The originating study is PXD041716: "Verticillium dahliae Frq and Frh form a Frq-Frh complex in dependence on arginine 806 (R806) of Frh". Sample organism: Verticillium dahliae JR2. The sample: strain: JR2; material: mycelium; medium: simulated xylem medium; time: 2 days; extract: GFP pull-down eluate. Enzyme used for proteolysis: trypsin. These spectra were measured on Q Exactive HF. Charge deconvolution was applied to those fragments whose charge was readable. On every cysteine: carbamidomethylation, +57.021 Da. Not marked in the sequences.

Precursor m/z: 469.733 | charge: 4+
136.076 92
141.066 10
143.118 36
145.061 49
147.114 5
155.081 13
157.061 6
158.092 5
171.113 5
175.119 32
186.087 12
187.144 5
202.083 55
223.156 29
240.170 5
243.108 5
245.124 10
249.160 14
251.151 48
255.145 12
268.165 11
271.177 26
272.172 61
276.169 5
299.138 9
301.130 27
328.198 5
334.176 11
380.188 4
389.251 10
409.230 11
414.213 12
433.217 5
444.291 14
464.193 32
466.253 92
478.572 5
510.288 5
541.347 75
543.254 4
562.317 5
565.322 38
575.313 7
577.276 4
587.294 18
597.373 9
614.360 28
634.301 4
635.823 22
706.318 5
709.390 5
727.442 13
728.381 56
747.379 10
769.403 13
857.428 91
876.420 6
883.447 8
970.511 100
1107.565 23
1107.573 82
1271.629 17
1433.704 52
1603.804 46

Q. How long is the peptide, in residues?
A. Residue count: 17.

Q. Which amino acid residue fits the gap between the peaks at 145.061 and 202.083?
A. A gap of 57.022 fits glycine (G), residue mass 57.021.

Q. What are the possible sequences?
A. SGGAGLYYHLEYVGHPR (high)

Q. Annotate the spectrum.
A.
* 175.119 = y1+
* 272.172 = y2+
* 409.230 = y3+
* 466.253 = y4+
* 565.322 = y5+
* 728.381 = y6+
* 857.428 = y7+
* 970.511 = y8+
* 1107.573 = y9+
* 635.823 = y10++
* 1433.704 = y11+
* 478.572 = y11+++
* 1603.804 = y13+
* 145.061 = b2+
* 202.083 = b3+
* 158.092 = y1-NH3+
* 255.145 = y2-NH3+
* 143.118 = int GL-CO
* 171.113 = int GL
* 186.087 = int GGA
* 223.156 = int HL-CO
* 243.108 = int GGAG
* 251.151 = int HL
* 301.130 = int YH
* 334.176 = int GLY
* 414.213 = int YHL
* 464.193 = int YYH
* 543.254 = int YHLE
* 577.276 = int LYYH
* 136.076 = imm(Y)